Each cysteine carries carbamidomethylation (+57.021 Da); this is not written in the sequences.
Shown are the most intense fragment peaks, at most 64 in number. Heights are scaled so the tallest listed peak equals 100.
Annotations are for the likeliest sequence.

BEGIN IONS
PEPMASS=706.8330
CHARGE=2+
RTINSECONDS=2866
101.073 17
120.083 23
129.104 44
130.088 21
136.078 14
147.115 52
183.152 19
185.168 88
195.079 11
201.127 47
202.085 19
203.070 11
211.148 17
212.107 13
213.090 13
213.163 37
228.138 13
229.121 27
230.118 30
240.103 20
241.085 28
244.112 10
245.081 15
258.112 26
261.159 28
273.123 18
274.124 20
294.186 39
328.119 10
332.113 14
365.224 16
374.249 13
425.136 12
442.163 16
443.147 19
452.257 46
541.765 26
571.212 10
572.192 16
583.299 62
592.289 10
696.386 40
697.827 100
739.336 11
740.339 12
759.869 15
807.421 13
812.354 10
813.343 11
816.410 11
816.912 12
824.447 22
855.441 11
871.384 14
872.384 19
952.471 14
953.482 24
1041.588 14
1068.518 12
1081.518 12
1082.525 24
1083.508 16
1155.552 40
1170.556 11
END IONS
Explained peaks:
- 147.12: y1 +K
- 294.19: y2 +F
- 365.22: y3 +A
- 452.26: y4 +S
- 583.30: y5 +M
- 696.39: y6 +I
- 824.45: y7 +Q
- 953.48: y8 +E
- 1068.52: y9 +D
- 1155.55: y10 +S
- 258.11: b2 +QE
- 129.10: y1-H2O
- 130.09: y1-NH3
- 807.42: y7-NH3
- 240.10: b2-H2O
- 241.09: b2-NH3
- 328.12: b3-NH3
- 442.16: b4-H2O
- 443.15: b4-NH3
- 571.21: b5-H2O
- 572.19: b5-NH3
- 812.35: b7-H2O
- 813.34: b7-NH3
- 101.07: a1
- 230.12: a2
- 697.83: precursor-H2O^2+
- 203.07: int(SD)
- 245.08: int(DE)
- 332.11: int(ESD)
- 120.08: Imm-F
Best candidate: QESDEQIMSAFK (0.99)
Bonds covered: 10 of 11
From protein: Putative transcriptional regulator, TetR family (BTBSAS_160026, A0A1D2JTL8)
Protein positions: 167-178
Observed mass: 1411.651 Da
Stretches of unproven order: Q1-E2

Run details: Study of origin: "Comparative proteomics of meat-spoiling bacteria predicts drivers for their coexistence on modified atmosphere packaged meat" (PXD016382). Sample conditions: material: bacterial cells; medium: meat simulation medium; time: exponential growth phase. Digest: trypsin. Mass spectrometer Q Exactive HF-X, fragmentation HCD.